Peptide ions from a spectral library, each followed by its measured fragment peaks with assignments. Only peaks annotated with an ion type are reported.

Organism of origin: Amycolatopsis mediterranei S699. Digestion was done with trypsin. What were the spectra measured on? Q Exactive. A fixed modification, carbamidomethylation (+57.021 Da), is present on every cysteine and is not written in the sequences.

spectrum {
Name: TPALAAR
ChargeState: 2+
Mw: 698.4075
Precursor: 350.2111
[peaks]
(70.066 94) P immonium
(74.060 24) a1
(86.097 22) L/I immonium
(112.087 3) R-NH3 immonium
(141.102 19) internal PA-CO
(157.133 5) internal AL-CO
(158.092 3) y1-NH3
(169.097 24) internal PA
(171.112 33) a2
(175.118 17) y1
(181.097 2) b2-H2O
(185.128 3) internal AL
(199.107 19) b2
(229.129 4) y2-NH3
(246.156 5) y2
(252.133 4) b3-H2O
(256.165 3) internal ALA
(270.144 9) b3
(282.181 1) internal PAL
(299.686 84) y6++
(317.192 31) y3
(341.205 4) precursor-H2O++
(353.220 2) internal PALA
(430.275 61) y4
(501.313 100) y5
(598.363 18) y6
}
Conf.: very high